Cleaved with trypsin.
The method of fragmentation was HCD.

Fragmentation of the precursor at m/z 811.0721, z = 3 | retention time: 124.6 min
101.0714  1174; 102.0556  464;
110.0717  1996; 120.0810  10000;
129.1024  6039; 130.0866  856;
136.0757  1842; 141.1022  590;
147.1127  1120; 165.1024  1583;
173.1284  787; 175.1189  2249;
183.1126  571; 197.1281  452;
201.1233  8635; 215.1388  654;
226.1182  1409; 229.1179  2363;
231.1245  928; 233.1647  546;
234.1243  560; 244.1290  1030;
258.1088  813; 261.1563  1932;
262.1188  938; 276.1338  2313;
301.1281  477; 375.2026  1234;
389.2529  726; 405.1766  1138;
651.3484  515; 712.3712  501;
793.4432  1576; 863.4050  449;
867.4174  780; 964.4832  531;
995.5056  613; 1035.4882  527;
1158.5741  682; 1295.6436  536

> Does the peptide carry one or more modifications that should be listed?
Modifications to report: none.

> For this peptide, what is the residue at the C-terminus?
Residue: lysine (K).

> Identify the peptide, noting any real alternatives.
DIFQEIFDKHYKTDFDKNK - near certain

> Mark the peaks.
147.1127  y1
261.1563  y2
389.2529  y3
651.3484  y5
867.4174  y7
995.5056  y8
1158.5741  y9
1295.6436  y10
712.3712  y11(2+)
229.1179  b2
964.4832  b15(2+)
129.1024  y1-18
130.0866  y1-17
244.1290  y2-17
201.1233  a2
258.1088  int QE
276.1338  int FQ
301.1281  int HY
405.1766  int FQE
101.0714  Imm-Q
102.0556  Imm-E
110.0717  Imm-H
120.0810  Imm-F
136.0757  Imm-Y

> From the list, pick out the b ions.
b2 and b15.

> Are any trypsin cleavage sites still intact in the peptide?
3, on the C-terminal side of K9, K12 and K17.

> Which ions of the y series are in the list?
y1, y2, y3, y5, y7, y8, y9, y10 and y11.